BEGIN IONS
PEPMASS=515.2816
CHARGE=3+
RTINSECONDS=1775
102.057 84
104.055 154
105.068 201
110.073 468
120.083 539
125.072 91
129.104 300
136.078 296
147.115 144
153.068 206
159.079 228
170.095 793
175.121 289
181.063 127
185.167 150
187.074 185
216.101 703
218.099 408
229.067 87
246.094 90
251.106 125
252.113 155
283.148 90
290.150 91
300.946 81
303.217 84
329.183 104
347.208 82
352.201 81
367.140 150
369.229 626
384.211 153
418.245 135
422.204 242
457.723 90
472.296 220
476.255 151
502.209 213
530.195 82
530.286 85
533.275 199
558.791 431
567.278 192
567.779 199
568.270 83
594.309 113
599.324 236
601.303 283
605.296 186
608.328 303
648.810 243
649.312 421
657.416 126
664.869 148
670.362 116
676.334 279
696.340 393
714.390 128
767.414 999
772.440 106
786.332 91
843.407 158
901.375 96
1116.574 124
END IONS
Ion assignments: y(1) +R = 175.121 | y(4) +PVT = 472.296 | y(6) +GK = 657.416 | y(7) +N[+0.9840] = 772.440 | y(10)^2 +TDA = 530.286 | y(11) +G = 1116.574 | y(11)^2 = 558.791 | y(12)^2 +V = 608.328 | y(13)^2 +I = 664.869 | b(2) +SQ = 216.101 | b(3) +I = 329.183 | y(12)-H2O^2 = 599.324
Match: SQIVGTDAN[+0.9840]GKPVTR
Reliability: firm, 98%
Formula: C64H110N20O24; Calculated monoisotopic mass: 1542.8002 Da; Precursor mass error: +14.7 ppm; Explained intensity: 20%; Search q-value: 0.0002; Protein match: Transposase (KIJ12_07170, A0A9Q3SZI7); Protein positions: 45-59

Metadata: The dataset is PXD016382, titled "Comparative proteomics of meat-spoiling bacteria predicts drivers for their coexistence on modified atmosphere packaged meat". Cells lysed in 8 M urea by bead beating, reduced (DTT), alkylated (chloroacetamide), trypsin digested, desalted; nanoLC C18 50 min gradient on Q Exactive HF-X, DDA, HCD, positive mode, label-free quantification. Experimental condition: material: bacterial cells; medium: meat simulation medium; time: exponential growth phase. Digestion protease: trypsin. The measurements used Q Exactive HF-X as the mass spectrometer and HCD for fragmentation.